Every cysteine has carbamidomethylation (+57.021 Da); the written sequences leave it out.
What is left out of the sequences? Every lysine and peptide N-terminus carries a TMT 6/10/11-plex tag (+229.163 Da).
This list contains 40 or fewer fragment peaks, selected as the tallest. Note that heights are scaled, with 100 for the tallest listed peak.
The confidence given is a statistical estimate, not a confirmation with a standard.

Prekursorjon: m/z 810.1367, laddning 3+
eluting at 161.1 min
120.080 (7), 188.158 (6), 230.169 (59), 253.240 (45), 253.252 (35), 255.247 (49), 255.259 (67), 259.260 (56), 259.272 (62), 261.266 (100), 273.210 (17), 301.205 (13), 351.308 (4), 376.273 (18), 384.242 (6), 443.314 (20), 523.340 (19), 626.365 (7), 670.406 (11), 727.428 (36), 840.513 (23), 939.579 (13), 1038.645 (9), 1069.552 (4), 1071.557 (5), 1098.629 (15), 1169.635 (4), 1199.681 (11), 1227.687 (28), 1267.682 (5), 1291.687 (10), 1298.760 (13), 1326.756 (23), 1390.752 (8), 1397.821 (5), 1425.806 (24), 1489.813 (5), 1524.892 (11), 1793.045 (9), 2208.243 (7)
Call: AM(ox)IEKDEVVVIGFFK
Assignment confidence: 99%
Modifications: oxidation on M2 | Monoisotopic mass: 2427.4056 Da | Mass error: -7.1 ppm | Explained intensity: 37% | Backbone bonds with an ion: 9 of 14 | Stretches of unproven order: M2-E7
Fragment assignments: 120.080 [F immonium]; 230.169 [whole tag]; 273.210 [a1]; 301.205 [b1]; 376.273 [y1]; 384.242 [b2-CH4SO]; 523.340 [y2]; 626.365 [b4-CH4SO]; 670.406 [y3]; 727.428 [y4]; 840.513 [y5]; 939.579 [y6]; 1038.645 [y7]; 1227.687 [b7-CH4SO]; 1291.687 [b7]; 1326.756 [b8-CH4SO]; 1390.752 [b8]; 1489.813 [b9]; 1524.892 [b10-CH4SO]

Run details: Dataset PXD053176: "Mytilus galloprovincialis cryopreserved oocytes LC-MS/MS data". The sample originates from Mytilus galloprovincialis. Sample details: material: oocytes; multiplexed conditions: seawater control, DMSO 1.5 M, ethylene glycol 1.5 M, each cryoprotectant with flash freezing or monitored slow freezing; fraction: 7. Protein cleavage by trypsin. MS used: LTQ Orbitrap Elite.